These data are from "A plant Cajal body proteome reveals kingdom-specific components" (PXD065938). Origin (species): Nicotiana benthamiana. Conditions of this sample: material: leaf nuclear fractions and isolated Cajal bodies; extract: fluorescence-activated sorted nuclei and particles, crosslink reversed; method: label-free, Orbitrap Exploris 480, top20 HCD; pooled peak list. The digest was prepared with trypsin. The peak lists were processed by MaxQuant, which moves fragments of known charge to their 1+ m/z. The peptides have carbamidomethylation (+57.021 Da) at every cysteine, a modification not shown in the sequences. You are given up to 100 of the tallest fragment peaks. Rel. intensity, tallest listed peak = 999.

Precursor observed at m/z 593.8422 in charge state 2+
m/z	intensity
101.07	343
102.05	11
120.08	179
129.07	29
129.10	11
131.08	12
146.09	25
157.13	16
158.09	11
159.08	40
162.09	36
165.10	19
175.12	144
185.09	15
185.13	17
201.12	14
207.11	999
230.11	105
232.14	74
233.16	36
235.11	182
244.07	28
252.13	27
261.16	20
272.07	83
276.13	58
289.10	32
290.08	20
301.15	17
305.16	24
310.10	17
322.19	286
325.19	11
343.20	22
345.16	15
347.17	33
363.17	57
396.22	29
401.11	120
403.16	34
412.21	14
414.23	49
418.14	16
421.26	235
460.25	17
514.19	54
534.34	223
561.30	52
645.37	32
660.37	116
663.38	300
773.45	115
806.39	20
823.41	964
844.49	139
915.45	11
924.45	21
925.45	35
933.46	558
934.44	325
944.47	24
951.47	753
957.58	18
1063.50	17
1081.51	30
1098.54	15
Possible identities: {"SAALAIVTLN[Deamidated]GR": 0.90}
Calculated monoisotopic mass: 1185.6717 Da | Error: -1.6 ppm | Share of listed intensity explained: 13% | Backbone bonds with an ion: 10 of 11 | Observed mass: 1185.670 Da
Peak assignments:
y1+: 175.12
y2+: 232.14
y3+: 347.17
y4+: 460.25
y5+: 561.30
y6+: 660.37
y7+: 773.45
y8+: 844.49
y9+: 957.58
b2+: 159.08
b3+: 230.11
b4+: 343.20
b5+: 414.23
y1-NH3+: 158.09
b4-H2O+: 325.19
b5-H2O+: 396.22
a2+: 131.08